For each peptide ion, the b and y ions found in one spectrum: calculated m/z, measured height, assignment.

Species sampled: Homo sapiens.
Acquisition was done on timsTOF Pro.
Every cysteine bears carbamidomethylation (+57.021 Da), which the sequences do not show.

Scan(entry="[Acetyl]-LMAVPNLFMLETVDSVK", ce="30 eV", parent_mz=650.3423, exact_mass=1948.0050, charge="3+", mz_values=[698.363, 777.399, 897.462, 1301.663], intensity_values=[35, 100, 59, 8], ion=["y12(2+)", "y7", "y16(2+)", "b11"])

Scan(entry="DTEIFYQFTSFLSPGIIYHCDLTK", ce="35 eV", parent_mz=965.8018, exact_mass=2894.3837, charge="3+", mz_values=[346.124, 459.209, 525.258, 581.800, 606.277, 636.302, 658.837, 758.895, 769.340, 773.361, 875.945, 897.399, 926.469, 1000.003, 1044.467, 1064.033, 1145.515, 1145.564, 1219.099, 1219.614, 1275.641, 1316.667, 1340.162], intensity_values=[100, 60, 28, 38, 37, 36, 28, 56, 36, 49, 48, 38, 32, 42, 29, 29, 37, 40, 48, 55, 19, 10, 36], ion=["b3", "b4", "y8(2+)", "y9(2+)", "b5", "y5", "y11(2+)", "y13(2+)", "b6", "y6", "y15(2+)", "b7", "y16(2+)", "y17(2+)", "b8", "y18(2+)", "b9", "y19(2+)", "y20(2+)", "y10", "y21(2+)", "y11", "y22(2+)"])

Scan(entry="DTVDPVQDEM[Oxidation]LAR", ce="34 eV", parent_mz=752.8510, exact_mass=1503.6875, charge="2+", mz_values=[217.082, 246.156, 316.150, 359.240, 431.177, 506.276, 528.230, 627.298, 635.318, 750.345, 755.357, 878.404, 977.472, 999.427, 1074.525, 1146.462, 1189.552, 1330.583], intensity_values=[56, 56, 62, 23, 100, 58, 48, 52, 52, 90, 36, 49, 46, 41, 37, 31, 66, 19], ion=["b2", "y2", "b3", "y3", "b4", "y4", "b5", "b6", "y5", "y6", "b7", "y7", "y8", "b9", "y9", "b10", "y10", "b12"])

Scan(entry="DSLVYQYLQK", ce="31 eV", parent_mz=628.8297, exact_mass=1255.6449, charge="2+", mz_values=[275.171, 316.150, 388.255, 415.219, 551.319, 578.282, 679.377, 706.341, 842.441, 869.404, 941.509, 1054.593], intensity_values=[36, 73, 72, 82, 100, 85, 35, 34, 52, 15, 39, 44], ion=["y2", "b3", "y3", "b4", "y4", "b5", "y5", "b6", "y6", "b7", "y7", "y8"])

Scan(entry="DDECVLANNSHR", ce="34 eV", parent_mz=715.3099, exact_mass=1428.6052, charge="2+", mz_values=[360.104, 520.134, 619.203, 627.296, 698.333, 732.287, 811.417, 910.485, 917.367, 1070.516], intensity_values=[85, 100, 43, 53, 36, 75, 50, 46, 79, 24], ion=["b3", "b4", "b5", "y5", "y6", "b6", "y7", "y8", "b8", "y9"])

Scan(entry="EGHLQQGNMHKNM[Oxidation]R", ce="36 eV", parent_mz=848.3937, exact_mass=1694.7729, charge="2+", mz_values=[436.197, 701.351, 750.353, 832.392, 864.396, 946.435, 995.436, 1260.590], intensity_values=[56, 48, 51, 24, 92, 9, 100, 55], ion=["y3", "y5", "b7", "y6", "b8", "y7", "b9", "b11"])

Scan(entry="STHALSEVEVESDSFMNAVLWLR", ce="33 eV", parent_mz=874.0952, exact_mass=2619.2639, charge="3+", mz_values=[288.203, 474.282, 527.264, 575.315, 587.366, 591.786, 618.832, 686.435, 692.815, 736.331, 757.472, 784.382, 825.410, 833.917, 871.515, 954.453, 967.925, 1002.555, 1017.460, 1053.521, 1236.656, 1438.715], intensity_values=[50, 58, 68, 57, 53, 62, 46, 47, 100, 44, 42, 47, 19, 53, 55, 15, 17, 20, 39, 31, 14, 19], ion=["y2", "y3", "b10(2+)", "y9(2+)", "y4", "b11(2+)", "y10(2+)", "y5", "b13(2+)", "b14(2+)", "y6", "y13(2+)", "b8", "y14(2+)", "y7", "b9", "b18(2+)", "y8", "b19(2+)", "b10", "y10", "y12"])

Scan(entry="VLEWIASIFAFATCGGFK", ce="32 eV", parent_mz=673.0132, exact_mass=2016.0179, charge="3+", mz_values=[342.202, 408.224, 528.282, 568.255, 641.366, 669.302, 712.403, 740.340, 887.408, 958.445, 1105.514], intensity_values=[58, 49, 100, 44, 49, 48, 85, 56, 54, 79, 68], ion=["b3", "y4", "b4", "y5", "b5", "y6", "b6", "y7", "y8", "y9", "y10"])

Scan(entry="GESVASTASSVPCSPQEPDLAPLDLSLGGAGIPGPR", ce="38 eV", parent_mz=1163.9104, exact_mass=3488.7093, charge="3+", mz_values=[426.246, 710.401, 724.410, 790.358, 976.458, 1209.110], intensity_values=[100, 69, 35, 28, 65, 49], ion=["y4", "y15(2+)", "y8", "b9", "b11", "y24(2+)"])

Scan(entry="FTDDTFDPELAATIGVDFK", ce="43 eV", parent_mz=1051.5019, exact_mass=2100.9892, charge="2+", mz_values=[249.123, 294.181, 364.150, 409.208, 479.177, 565.298, 580.225, 678.382, 727.293, 779.430, 842.320, 850.467, 921.504, 1181.500, 1260.683, 1323.574], intensity_values=[47, 64, 44, 94, 22, 76, 100, 43, 41, 83, 92, 35, 42, 34, 43, 24], ion=["b2", "y2", "b3", "y3", "b4", "y5", "b5", "y6", "b6", "y7", "b7", "y8", "y9", "b10", "y12", "b12"])

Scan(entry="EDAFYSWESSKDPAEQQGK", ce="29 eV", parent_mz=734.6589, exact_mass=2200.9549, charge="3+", mz_values=[245.077, 316.114, 379.196, 463.182, 587.789, 589.294, 652.310, 660.331, 665.783, 713.278, 723.296, 745.350, 757.384, 788.866, 870.397, 871.863, 872.411, 943.931, 979.450, 1036.963, 1174.570], intensity_values=[47, 50, 83, 5, 60, 42, 36, 18, 69, 45, 86, 63, 51, 100, 44, 96, 55, 56, 61, 46, 10], ion=["b2", "b3", "y7(2+)", "b4", "y11(2+)", "y5", "y12(2+)", "y6", "b11(2+)", "b6", "b12(2+)", "y13(2+)", "y7", "y14(2+)", "y15(2+)", "b15(2+)", "y8", "y16(2+)", "y17(2+)", "y18(2+)", "y11"])

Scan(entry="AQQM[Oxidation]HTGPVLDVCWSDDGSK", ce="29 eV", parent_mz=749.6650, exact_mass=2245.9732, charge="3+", mz_values=[406.193, 434.193, 477.685, 483.727, 521.220, 527.219, 540.269, 584.732, 597.782, 608.252, 612.256, 641.274, 647.316, 713.304, 727.332, 739.335, 770.325, 794.332, 863.887, 886.899, 921.401, 954.362, 960.417, 966.446, 1007.425, 1024.446, 1050.941, 1053.431, 1079.530, 1168.458, 1194.557, 1281.542, 1293.626], intensity_values=[44, 63, 92, 76, 44, 56, 53, 51, 80, 47, 27, 41, 58, 19, 77, 31, 19, 94, 33, 43, 61, 100, 81, 27, 57, 56, 26, 28, 36, 15, 87, 44, 25], ion=["y4", "b8(2+)", "y8(2+)", "b9(2+)", "y5", "y9(2+)", "b10(2+)", "y10(2+)", "b11(2+)", "y6", "b5", "y11(2+)", "b12(2+)", "b6", "b13(2+)", "y13(2+)", "b7", "y7", "b15(2+)", "y16(2+)", "b16(2+)", "y8", "y17(2+)", "b9", "b18(2+)", "y18(2+)", "b19(2+)", "y9", "b10", "y10", "b11", "y11", "b12"])